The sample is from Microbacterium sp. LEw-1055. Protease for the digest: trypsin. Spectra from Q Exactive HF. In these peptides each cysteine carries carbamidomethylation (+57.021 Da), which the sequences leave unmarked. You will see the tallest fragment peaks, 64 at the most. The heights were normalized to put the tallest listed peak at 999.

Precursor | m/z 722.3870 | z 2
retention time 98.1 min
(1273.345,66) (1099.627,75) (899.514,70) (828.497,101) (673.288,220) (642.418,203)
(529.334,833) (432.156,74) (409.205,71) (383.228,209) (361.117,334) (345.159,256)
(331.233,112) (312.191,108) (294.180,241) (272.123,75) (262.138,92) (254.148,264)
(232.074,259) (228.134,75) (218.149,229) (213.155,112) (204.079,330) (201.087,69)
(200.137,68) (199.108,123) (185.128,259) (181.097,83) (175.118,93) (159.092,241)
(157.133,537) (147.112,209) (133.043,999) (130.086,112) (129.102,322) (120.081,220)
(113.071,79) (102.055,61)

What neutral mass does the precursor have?
From (m/z − 1.00728) × 2 we get 1442.759 Da.

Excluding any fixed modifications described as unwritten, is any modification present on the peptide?
None.

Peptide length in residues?
Number of residues: 13.

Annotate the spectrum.
102.055 Imm-E | 129.102 y1-H2O+ | 130.086 y1-NH3+ | 133.043 Imm-C(cam) | 147.112 y1+ | 157.133 a2+ | 159.092 Imm-W | 181.097 PT-H2O internal | 185.128 b2+ | 199.108 PT internal | 200.137 y2-H2O+ | 201.087 AE internal | 204.079 CA-CO internal | 218.149 y2+ | 232.074 CA internal | 272.123 AEA internal | 294.180 LPT-H2O internal | 312.191 LPT internal | 331.233 y3+ | 345.159 b3+ | 361.117 CAE internal | 383.228 PTIA internal | 432.156 CAEA internal | 529.334 y5+ | 642.418 y6+ | 828.497 y7+

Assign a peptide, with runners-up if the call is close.
ALCAEAWLPTIAK [99%]

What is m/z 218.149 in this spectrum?
At m/z 218.149: y2+, corresponding to the last 2 residues (AK), charge 1+.

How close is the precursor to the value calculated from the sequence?
The expected m/z is 722.3869, making the error +0.2 ppm.